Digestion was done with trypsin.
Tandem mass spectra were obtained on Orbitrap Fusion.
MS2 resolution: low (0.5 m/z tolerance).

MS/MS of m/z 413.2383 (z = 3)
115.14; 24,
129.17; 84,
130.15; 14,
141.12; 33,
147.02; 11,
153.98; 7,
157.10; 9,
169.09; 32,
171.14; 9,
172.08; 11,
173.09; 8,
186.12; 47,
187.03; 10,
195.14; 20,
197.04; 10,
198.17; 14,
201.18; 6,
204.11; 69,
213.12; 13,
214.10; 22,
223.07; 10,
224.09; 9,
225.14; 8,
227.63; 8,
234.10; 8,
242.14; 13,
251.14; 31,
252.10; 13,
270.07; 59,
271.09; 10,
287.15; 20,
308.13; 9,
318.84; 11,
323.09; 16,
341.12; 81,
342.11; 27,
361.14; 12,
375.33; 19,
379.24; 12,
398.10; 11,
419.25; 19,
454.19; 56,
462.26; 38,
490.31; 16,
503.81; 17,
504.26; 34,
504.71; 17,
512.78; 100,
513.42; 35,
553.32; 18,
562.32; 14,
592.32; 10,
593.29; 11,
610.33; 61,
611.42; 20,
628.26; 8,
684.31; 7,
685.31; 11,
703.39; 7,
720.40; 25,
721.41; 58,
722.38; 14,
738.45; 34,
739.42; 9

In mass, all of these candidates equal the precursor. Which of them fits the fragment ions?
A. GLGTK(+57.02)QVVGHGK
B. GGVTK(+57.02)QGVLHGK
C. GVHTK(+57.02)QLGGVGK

Answer: B
In terms of matched b and y ions, the counts are 5 for A, 17 for B and 4 for C.

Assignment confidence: 0.90
Assignments:
129.17: y1-H2O
147.02: y1
171.14: y3++
186.12: a3 or y2-H2O
204.11: y2
214.10: b3
227.63: y4++
251.14: b5++
287.15: a4
341.12: y3
454.19: y4
462.26: y8++
512.78: y9++
553.32: y5
562.32: y10++
610.33: y6
611.42: y6 iso1
628.26: b6
685.31: b7
738.45: y7
739.42: y7 iso1